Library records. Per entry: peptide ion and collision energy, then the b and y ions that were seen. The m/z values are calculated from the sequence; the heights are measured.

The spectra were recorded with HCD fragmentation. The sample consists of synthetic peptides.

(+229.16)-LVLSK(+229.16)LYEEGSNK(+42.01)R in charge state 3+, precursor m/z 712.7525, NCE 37
Ion at 175.119, int. 619 = y1
Ion at 343.254, int. 999 = b1
Ion at 345.224, int. 150 = y2
Ion at 442.323, int. 719 = b2
Ion at 459.267, int. 90 = y3
Ion at 500.352, int. 529 = b5^2
Ion at 546.299, int. 90 = y4
Ion at 555.407, int. 380 = b3
Ion at 556.894, int. 490 = b6^2
Ion at 603.321, int. 679 = y5
Ion at 638.426, int. 440 = b7^2
Ion at 642.439, int. 160 = b4
Ion at 702.947, int. 709 = b8^2
Ion at 732.363, int. 450 = y6
Ion at 747.909, int. 140 = y10^2
Ion at 767.468, int. 370 = b9^2
Ion at 791.425, int. 310 = y11^2
Ion at 795.979, int. 170 = b10^2
Ion at 839.495, int. 130 = b11^2
Ion at 847.967, int. 460 = y12^2
Ion at 861.406, int. 270 = y7
Ion at 896.516, int. 260 = b12^2
Ion at 897.502, int. 659 = y13^2
Ion at 981.569, int. 270 = b13^2
Ion at 1024.469, int. 330 = y8
Ion at 1137.553, int. 250 = y9

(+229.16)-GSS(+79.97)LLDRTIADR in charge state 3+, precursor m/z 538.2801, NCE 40
Ion at 175.119, int. 999 = y1
Ion at 287.192, int. 50 = b1
Ion at 290.146, int. 20 = y2
Ion at 361.183, int. 150 = y3
Ion at 366.212, int. 500 = y6^2
Ion at 374.224, int. 50 = b2
Ion at 423.725, int. 60 = y7^2
Ion at 474.267, int. 160 = y4
Ion at 480.267, int. 50 = y8^2
Ion at 536.809, int. 80 = y9^2
Ion at 575.315, int. 220 = y5

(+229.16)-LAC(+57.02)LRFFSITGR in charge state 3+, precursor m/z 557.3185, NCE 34
Ion at 175.119, int. 999 = y1
Ion at 232.140, int. 30 = y2
Ion at 267.156, int. 20 = y5^2
Ion at 333.188, int. 70 = y3
Ion at 343.254, int. 170 = b1
Ion at 414.291, int. 70 = b2
Ion at 422.257, int. 210 = b5^2
Ion at 446.272, int. 60 = y4
Ion at 492.275, int. 10 = y8^2
Ion at 495.791, int. 30 = b6^2
Ion at 533.304, int. 210 = y5
Ion at 548.817, int. 40 = y9^2
Ion at 569.326, int. 50 = b7^2
Ion at 574.322, int. 160 = b3
Ion at 612.842, int. 150 = b8^2
Ion at 628.832, int. 20 = y10^2
Ion at 664.351, int. 100 = y11^2
Ion at 669.384, int. 140 = b9^2
Ion at 680.373, int. 100 = y6
Ion at 719.908, int. 110 = b10^2
Ion at 748.418, int. 130 = b11^2
Ion at 827.441, int. 140 = y7

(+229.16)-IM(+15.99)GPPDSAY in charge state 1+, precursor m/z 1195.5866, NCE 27
Ion at 343.254, int. 290 = b1
Ion at 490.290, int. 410 = b2
Ion at 547.311, int. 340 = b3
Ion at 552.230, int. 40 = y5
Ion at 644.364, int. 100 = b4
Ion at 649.283, int. 639 = y6
Ion at 706.304, int. 120 = y7
Ion at 853.340, int. 170 = y8
Ion at 856.444, int. 999 = b6
Ion at 943.476, int. 230 = b7
Ion at 1014.513, int. 370 = b8

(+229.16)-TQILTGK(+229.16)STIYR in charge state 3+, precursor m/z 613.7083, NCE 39
Ion at 175.119, int. 999 = y1
Ion at 331.218, int. 382 = b1
Ion at 338.182, int. 147 = y2
Ion at 451.266, int. 88 = y3
Ion at 459.276, int. 793 = b2
Ion at 527.316, int. 147 = y7^2
Ion at 552.314, int. 88 = y4
Ion at 572.361, int. 617 = b3
Ion at 577.840, int. 264 = y8^2
Ion at 600.889, int. 235 = b7^2
Ion at 634.382, int. 323 = y9^2
Ion at 639.346, int. 147 = y5
Ion at 644.405, int. 235 = b8^2
Ion at 685.445, int. 323 = b4
Ion at 690.924, int. 235 = y10^2
Ion at 694.929, int. 705 = b9^2
Ion at 751.471, int. 353 = b10^2
Ion at 754.954, int. 323 = y11^2
Ion at 786.492, int. 88 = b5
Ion at 833.003, int. 382 = b11^2
Ion at 843.514, int. 558 = b6
Ion at 1053.625, int. 59 = y7
Ion at 1154.673, int. 118 = y8
Ion at 1267.757, int. 88 = y9

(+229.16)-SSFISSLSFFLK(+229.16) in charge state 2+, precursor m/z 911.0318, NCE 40
Ion at 317.202, int. 390 = b1
Ion at 376.276, int. 999 = y1
Ion at 404.234, int. 609 = b2
Ion at 489.360, int. 490 = y2
Ion at 551.303, int. 949 = b3
Ion at 636.428, int. 390 = y3
Ion at 664.387, int. 480 = b4
Ion at 751.419, int. 490 = b5
Ion at 783.497, int. 160 = y4
Ion at 838.451, int. 400 = b6
Ion at 870.529, int. 280 = y5
Ion at 951.535, int. 220 = b7
Ion at 983.613, int. 100 = y6
Ion at 1038.567, int. 320 = b8
Ion at 1070.645, int. 90 = y7
Ion at 1157.677, int. 250 = y8
Ion at 1185.635, int. 80 = b9
Ion at 1270.761, int. 50 = y9
Ion at 1332.704, int. 90 = b10

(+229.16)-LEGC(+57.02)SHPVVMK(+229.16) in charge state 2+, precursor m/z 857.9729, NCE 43
Ion at 343.254, int. 529 = b1
Ion at 376.276, int. 729 = y1
Ion at 457.224, int. 170 = b6^2
Ion at 472.297, int. 529 = b2
Ion at 507.316, int. 739 = y2
Ion at 529.318, int. 230 = b3
Ion at 606.385, int. 509 = y3
Ion at 689.349, int. 739 = b4
Ion at 705.453, int. 130 = y4
Ion at 776.381, int. 809 = b5
Ion at 802.506, int. 999 = y5
Ion at 913.440, int. 539 = b6
Ion at 1010.493, int. 80 = b7
Ion at 1109.561, int. 140 = b8

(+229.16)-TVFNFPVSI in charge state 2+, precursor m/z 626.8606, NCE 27
Ion at 132.102, int. 50 = y1
Ion at 219.134, int. 420 = y2
Ion at 415.255, int. 300 = y4
Ion at 430.286, int. 50 = b2
Ion at 562.324, int. 50 = y5
Ion at 577.355, int. 60 = b3
Ion at 691.398, int. 410 = b4
Ion at 838.466, int. 999 = b5
Ion at 935.519, int. 10 = b6
Ion at 1034.587, int. 260 = b7
Ion at 1121.619, int. 20 = b8

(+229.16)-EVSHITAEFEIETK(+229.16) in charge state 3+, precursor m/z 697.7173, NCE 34
Ion at 341.690, int. 599 = b4^2
Ion at 359.213, int. 20 = b1
Ion at 376.276, int. 320 = y1
Ion at 398.232, int. 250 = b5^2
Ion at 448.756, int. 480 = b6^2
Ion at 458.281, int. 50 = b2
Ion at 477.323, int. 549 = y2
Ion at 484.274, int. 420 = b7^2
Ion at 545.313, int. 190 = b3
Ion at 548.795, int. 999 = b8^2
Ion at 606.366, int. 659 = y3
Ion at 622.330, int. 340 = b9^2
Ion at 682.372, int. 579 = b4
Ion at 686.851, int. 529 = b10^2
Ion at 719.450, int. 539 = y4
Ion at 743.393, int. 40 = b11^2
Ion at 795.456, int. 170 = b5
Ion at 807.914, int. 30 = b12^2
Ion at 848.493, int. 330 = y5
Ion at 896.504, int. 60 = b6
Ion at 967.541, int. 150 = b7
Ion at 995.561, int. 270 = y6
Ion at 1096.584, int. 70 = b8
Ion at 1124.604, int. 100 = y7
Ion at 1195.641, int. 110 = y8
Ion at 1296.688, int. 100 = y9

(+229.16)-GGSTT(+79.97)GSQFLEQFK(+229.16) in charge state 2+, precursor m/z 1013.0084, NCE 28
Ion at 287.192, int. 110 = b1
Ion at 344.213, int. 100 = b2
Ion at 376.276, int. 709 = y1
Ion at 431.245, int. 170 = b3
Ion at 523.344, int. 420 = y2
Ion at 532.293, int. 250 = b4
Ion at 651.403, int. 430 = y3
Ion at 713.307, int. 160 = b5
Ion at 780.445, int. 340 = y4
Ion at 893.529, int. 220 = y5
Ion at 1040.598, int. 230 = y6
Ion at 1132.487, int. 70 = b9
Ion at 1168.656, int. 90 = y7
Ion at 1255.688, int. 60 = y8
Ion at 1312.710, int. 999 = y9
Ion at 1374.614, int. 130 = b11

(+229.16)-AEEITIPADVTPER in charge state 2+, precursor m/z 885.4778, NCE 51
Ion at 175.119, int. 589 = y1
Ion at 301.207, int. 440 = b1
Ion at 304.162, int. 30 = y2
Ion at 401.214, int. 160 = y3
Ion at 430.250, int. 659 = b2
Ion at 502.262, int. 30 = y4
Ion at 559.292, int. 999 = b3
Ion at 601.330, int. 130 = y5
Ion at 672.377, int. 270 = b4
Ion at 773.424, int. 140 = b5
Ion at 884.447, int. 20 = y8

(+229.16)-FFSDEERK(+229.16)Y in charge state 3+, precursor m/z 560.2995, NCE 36
Ion at 182.081, int. 40 = y1
Ion at 348.224, int. 170 = y3^2
Ion at 377.239, int. 190 = b1
Ion at 412.745, int. 669 = y4^2
Ion at 477.266, int. 679 = y5^2
Ion at 524.307, int. 170 = b2
Ion at 534.780, int. 30 = y6^2
Ion at 539.339, int. 300 = y2
Ion at 570.780, int. 70 = b7^2
Ion at 578.296, int. 50 = y7^2
Ion at 611.339, int. 120 = b3
Ion at 651.830, int. 200 = y8^2
Ion at 695.440, int. 20 = y3
Ion at 726.366, int. 999 = b4
Ion at 855.409, int. 380 = b5
Ion at 984.451, int. 120 = b6
Ion at 1140.552, int. 20 = b7
Ion at 1155.584, int. 30 = y7
Ion at 1302.653, int. 30 = y8

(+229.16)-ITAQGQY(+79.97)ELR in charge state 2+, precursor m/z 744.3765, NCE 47
Ion at 175.119, int. 999 = y1
Ion at 288.203, int. 559 = y2
Ion at 343.254, int. 519 = b1
Ion at 417.246, int. 60 = y3
Ion at 444.302, int. 350 = b2
Ion at 515.339, int. 310 = b3
Ion at 643.398, int. 170 = b4
Ion at 660.275, int. 40 = y4
Ion at 700.419, int. 120 = b5
Ion at 828.478, int. 90 = b6
Ion at 845.355, int. 40 = y6
Ion at 1044.451, int. 20 = y8
Ion at 1145.499, int. 30 = y9